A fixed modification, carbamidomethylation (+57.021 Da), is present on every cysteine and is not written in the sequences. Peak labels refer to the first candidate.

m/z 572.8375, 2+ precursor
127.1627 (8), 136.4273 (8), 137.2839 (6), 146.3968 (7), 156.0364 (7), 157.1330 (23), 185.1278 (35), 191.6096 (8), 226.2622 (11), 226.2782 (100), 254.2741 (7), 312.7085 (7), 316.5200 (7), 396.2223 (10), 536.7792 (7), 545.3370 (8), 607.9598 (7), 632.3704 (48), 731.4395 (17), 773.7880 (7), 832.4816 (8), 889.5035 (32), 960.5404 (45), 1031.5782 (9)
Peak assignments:
ion	m/z
y5	545.34
y6	632.37
y7	731.44
y8	832.48
y9	889.50
y10	960.54
y11	1031.58
b2	185.13
b5-H2O	396.22
a2	157.13
ID: LAAGTVSASVLR
ID confidence: 0.99
Precursor mass error: -0.6 ppm
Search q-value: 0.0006
Protein match: Uncharacterized protein (CHLRE_14g630847v5, A8IUU3)
Location: 77-88
Taxon: Chlamydomonas reinhardtii
Observed mass: 1143.660 Da
Order not shown by the fragments: A8-R12

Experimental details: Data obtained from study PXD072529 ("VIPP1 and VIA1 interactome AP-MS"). The study covers Synechocystis sp. PCC 6803 and Chlamydomonas reinhardtii. Sample details: extract: co-immunoprecipitation eluate, in-gel trypsin digest. Digestion: trypsin. Peptides were fragmented with HCD.